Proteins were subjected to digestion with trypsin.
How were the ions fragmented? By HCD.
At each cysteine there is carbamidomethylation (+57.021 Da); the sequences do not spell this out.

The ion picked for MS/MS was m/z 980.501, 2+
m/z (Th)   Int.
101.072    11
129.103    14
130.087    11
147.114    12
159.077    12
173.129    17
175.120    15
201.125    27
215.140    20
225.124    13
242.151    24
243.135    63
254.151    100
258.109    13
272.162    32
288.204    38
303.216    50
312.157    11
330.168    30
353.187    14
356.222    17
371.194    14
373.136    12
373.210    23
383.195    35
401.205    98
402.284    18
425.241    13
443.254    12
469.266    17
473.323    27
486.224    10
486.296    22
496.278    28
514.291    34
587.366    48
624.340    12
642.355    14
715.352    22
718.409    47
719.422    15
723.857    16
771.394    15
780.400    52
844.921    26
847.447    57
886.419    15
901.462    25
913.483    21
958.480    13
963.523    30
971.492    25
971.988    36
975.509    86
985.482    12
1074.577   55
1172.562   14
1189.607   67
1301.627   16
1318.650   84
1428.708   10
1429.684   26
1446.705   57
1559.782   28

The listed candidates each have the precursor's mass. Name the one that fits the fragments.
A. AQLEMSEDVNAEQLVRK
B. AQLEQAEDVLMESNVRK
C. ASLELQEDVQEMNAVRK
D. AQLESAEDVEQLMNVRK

Choice C, ASLELQEDVQEMNAVRK.

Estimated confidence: 99%
What each peak is:
b3-H2O: 254.151
b4: 401.205
y8: 975.509
y11: 1318.650
y10: 1189.607
int. LE: 243.135
y7: 847.447
y12: 1446.705
y9: 1074.577
y13++: 780.400
y2: 303.216
y5: 587.366
y6: 718.409
prec-NH3++: 971.988
b4-H2O: 383.195
b5: 514.291
b3: 272.162
int. SLE: 330.168
y13: 1559.782
b5-H2O: 496.278
y4: 473.323
int. SL: 201.125
y14++: 844.921
y12-NH3: 1429.684
prec-H2O++: 971.492
y15++: 901.462
int. LQ: 242.151
a4: 373.210
a5: 486.296
y12-NH3++: 715.352
int. LE-CO: 215.140
y3: 402.284
int. LEL: 356.222
int. SL-CO: 173.129
y11-NH3: 1301.627
y12++: 723.857
b7: 771.394
b8: 886.419
int. ELQ: 371.194
y1-H2O: 129.103
b6: 642.355
int. LE-H2O: 225.124
int. QE: 258.109
y8-NH3: 958.480
y1: 147.114
int. QED: 373.136
b2: 159.077
b6-H2O: 624.340
int. SLEL: 443.254
b9: 985.482
y1-NH3: 130.087
Imm-Q: 101.072
int. SLE-H2O: 312.157
y12-H2O: 1428.708
int. LQED: 486.224